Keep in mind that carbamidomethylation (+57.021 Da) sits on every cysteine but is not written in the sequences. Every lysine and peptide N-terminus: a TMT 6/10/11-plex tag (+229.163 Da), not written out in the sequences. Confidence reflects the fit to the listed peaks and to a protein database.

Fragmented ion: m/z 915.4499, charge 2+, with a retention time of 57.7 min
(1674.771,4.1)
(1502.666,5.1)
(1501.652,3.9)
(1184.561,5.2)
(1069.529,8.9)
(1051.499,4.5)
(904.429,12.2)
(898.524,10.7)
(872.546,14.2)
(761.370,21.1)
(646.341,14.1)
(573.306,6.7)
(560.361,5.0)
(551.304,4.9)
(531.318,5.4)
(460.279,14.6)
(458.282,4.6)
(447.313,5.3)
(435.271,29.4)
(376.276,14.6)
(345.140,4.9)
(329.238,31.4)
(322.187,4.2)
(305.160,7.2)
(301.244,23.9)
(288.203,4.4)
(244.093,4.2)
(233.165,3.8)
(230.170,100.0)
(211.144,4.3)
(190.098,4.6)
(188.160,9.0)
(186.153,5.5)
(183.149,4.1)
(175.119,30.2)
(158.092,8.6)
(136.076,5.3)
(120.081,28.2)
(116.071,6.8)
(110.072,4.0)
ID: VMADDE[Methyl]FTQDLFR
Reliability: 90%
Next best: none
Precursor mass error: -0.9 ppm
From protein: Ryanodine receptor 1 (Ryr1, E9PZQ0)
Species: Mus musculus
Neutral mass: 1828.885 Da
Order taken from the database: T8-D10
Peak annotations: 120.08 [Imm-F] | 158.09 [y1-NH3] | 175.12 [y1] | 230.17 [cleaved tag] | 244.09 [internal QD] | 301.24 [a1] | 305.16 [y2-NH3] | 322.19 [y2] | 329.24 [b1] | 345.14 [internal TQD] | 435.27 [y3] | 460.28 [b2] | 531.32 [b3] | 646.34 [b4] | 761.37 [b5] | 904.43 [b6] | 1051.50 [b7] | 1069.53 [y8] | 1184.56 [y9] | 1501.65 [y12] | 1502.67 [y12 isotope]

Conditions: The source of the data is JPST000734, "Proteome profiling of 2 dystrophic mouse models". Species: Mus musculus. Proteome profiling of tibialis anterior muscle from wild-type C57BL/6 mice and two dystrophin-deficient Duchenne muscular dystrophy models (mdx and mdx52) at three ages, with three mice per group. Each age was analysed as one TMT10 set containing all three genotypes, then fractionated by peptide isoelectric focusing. The sample: strain: C57BL/6 background; material: tibialis anterior muscle; health: mixed: healthy and Duchenne muscular dystrophy models; time: 16 weeks of age; multiplexed genotypes: wild type, mdx, mdx52 (3 mice each); fraction: IEF fraction 10. Digestion protease: trypsin. Fragment spectra were generated by HCD and measured on Q Exactive.